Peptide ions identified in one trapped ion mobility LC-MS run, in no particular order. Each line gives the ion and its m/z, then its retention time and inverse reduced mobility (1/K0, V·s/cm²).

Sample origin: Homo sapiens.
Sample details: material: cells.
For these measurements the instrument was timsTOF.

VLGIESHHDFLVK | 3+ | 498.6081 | 39.3 min | 0.795
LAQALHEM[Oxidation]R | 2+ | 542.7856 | 8.5 min | 0.905
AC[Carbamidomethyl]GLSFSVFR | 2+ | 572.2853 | 61.2 min | 0.895
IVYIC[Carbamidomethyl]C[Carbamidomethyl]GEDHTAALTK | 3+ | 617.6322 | 34.3 min | 0.887
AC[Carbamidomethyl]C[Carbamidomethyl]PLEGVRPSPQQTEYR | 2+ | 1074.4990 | 30.2 min | 1.213
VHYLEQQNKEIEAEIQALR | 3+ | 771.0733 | 53.9 min | 1.026
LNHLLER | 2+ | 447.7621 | 8.4 min | 0.833
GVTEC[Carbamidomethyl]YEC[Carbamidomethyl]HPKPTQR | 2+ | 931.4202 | 9.0 min | 1.127
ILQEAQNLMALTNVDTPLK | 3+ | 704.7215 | 78.3 min | 0.957
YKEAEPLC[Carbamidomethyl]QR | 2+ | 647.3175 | 11.4 min | 0.955
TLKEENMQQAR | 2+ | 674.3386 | 8.1 min | 0.975
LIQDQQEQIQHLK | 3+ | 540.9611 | 23.9 min | 0.836
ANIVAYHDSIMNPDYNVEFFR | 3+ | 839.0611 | 69.6 min | 0.958
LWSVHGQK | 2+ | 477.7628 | 14.8 min | 0.858
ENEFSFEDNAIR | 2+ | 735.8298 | 47.6 min | 0.998
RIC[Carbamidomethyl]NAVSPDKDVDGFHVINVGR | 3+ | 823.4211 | 40.5 min | 0.987
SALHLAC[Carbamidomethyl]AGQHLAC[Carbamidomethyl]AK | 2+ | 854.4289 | 22.3 min | 1.174
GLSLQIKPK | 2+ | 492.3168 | 28.3 min | 0.885
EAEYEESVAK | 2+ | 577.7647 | 13.0 min | 0.876
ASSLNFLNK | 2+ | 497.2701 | 39.2 min | 0.819
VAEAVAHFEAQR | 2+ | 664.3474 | 22.3 min | 1.011
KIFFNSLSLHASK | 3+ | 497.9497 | 39.7 min | 0.816
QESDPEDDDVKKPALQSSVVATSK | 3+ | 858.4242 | 24.1 min | 0.980
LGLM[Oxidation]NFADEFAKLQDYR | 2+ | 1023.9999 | 85.5 min | 1.282
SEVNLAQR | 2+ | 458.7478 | 13.6 min | 0.817
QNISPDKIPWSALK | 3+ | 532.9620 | 52.8 min | 0.812
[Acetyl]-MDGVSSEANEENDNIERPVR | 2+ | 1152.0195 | 37.9 min | 1.261
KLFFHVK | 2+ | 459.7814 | 21.4 min | 0.841
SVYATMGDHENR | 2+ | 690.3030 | 12.6 min | 0.989
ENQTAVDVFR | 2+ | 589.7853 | 37.3 min | 0.896
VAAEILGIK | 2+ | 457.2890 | 44.9 min | 0.800
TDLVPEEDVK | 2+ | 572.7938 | 30.2 min | 0.886
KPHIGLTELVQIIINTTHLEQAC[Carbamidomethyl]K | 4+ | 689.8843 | 86.4 min | 0.924
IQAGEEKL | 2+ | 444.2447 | 17.0 min | 0.808
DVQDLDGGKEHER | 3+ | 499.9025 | 8.2 min | 0.809
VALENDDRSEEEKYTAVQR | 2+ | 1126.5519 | 21.2 min | 1.225
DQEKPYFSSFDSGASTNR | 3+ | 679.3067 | 37.0 min | 0.986
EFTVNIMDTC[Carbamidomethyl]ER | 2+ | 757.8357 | 53.9 min | 1.025
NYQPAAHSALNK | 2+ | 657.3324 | 9.6 min | 0.991
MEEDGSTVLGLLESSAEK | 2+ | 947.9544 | 75.6 min | 1.137
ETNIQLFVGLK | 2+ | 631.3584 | 66.4 min | 0.937
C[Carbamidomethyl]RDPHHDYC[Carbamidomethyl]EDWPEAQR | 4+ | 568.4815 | 18.3 min | 0.841
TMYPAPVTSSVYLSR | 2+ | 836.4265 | 53.5 min | 1.114
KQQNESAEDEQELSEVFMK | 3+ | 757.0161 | 49.6 min | 0.890
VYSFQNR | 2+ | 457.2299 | 18.3 min | 0.810
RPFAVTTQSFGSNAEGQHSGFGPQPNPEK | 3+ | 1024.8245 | 38.1 min | 1.049
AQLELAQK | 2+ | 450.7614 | 18.6 min | 0.807
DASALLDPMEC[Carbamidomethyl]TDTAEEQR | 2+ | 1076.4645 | 56.9 min | 1.214
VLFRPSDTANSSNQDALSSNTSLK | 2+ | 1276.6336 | 38.5 min | 1.326
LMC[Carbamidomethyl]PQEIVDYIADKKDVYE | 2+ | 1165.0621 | 78.4 min | 1.264
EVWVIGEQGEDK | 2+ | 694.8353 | 44.2 min | 0.986
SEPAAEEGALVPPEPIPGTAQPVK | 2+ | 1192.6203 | 56.8 min | 1.272
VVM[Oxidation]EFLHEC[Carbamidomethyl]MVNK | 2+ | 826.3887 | 37.8 min | 1.096
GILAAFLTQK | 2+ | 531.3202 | 69.0 min | 0.885
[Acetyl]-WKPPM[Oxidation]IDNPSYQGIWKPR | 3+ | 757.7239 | 57.2 min | 1.021
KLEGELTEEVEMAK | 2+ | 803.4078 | 37.7 min | 1.072
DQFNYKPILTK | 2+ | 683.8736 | 38.7 min | 1.008
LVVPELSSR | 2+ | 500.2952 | 43.4 min | 0.844
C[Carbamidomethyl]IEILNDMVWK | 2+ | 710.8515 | 75.4 min | 0.992
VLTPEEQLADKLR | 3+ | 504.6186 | 45.5 min | 0.848
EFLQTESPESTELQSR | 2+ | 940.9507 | 40.3 min | 1.138
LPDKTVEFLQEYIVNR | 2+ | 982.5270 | 72.5 min | 1.177
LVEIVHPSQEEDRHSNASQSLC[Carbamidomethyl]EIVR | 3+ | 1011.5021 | 40.1 min | 1.071
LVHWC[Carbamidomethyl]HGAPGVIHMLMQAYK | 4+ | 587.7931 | 62.3 min | 0.882